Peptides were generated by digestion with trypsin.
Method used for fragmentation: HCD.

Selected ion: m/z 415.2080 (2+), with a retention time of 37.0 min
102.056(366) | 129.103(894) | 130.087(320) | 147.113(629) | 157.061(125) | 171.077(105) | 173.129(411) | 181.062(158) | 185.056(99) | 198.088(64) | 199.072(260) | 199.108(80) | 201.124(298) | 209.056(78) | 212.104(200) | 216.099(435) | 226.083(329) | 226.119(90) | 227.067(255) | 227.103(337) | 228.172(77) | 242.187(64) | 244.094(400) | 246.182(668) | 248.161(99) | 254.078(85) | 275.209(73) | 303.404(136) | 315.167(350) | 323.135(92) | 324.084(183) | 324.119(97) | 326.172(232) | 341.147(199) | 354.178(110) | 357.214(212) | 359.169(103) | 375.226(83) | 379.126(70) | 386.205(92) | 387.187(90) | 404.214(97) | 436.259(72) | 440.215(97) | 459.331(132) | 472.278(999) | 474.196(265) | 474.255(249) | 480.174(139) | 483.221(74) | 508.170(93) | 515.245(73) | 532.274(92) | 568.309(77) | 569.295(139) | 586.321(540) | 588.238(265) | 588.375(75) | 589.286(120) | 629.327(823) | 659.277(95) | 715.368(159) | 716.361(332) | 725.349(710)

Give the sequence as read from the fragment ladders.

The neutral mass of the precursor (m/z 415.2080, 2+) is 828.401 Da.

From the C-terminus, the y series, with water plus one proton (19.018) as its origin:
y1 147.113: +128.095 = K
y2 246.182: +99.069 = V
y3 375.226: +129.044 = E
y4 472.278: +97.052 = P
y5 586.321: +114.043 = N
y6 715.368: +129.047 = E
Last y -> MH+ (whole peptide): 114.04 = N

This spectrum was matched to NENPEVK, which has a computed mass of 828.398 Da.

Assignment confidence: 99%
Fragment assignments: 102.056 imm E | 129.103 y1-H2O+ | 130.087 y1-NH3+ | 147.113 y1+ | 216.099 a2+ | 226.083 b2-H2O+ | 227.067 b2-NH3+ | 228.172 y2-H2O+ | 244.094 b2+ | 246.182 y2+ | 323.135 int(ENP-H2O) | 326.172 int(PEV) | 341.147 int(ENP) | 357.214 y3-H2O+ | 375.226 y3+ | 440.215 int(NPEV) | 472.278 y4+ | 568.309 y5-H2O+ | 569.295 y5-NH3+ | 586.321 y5+ | 715.368 y6+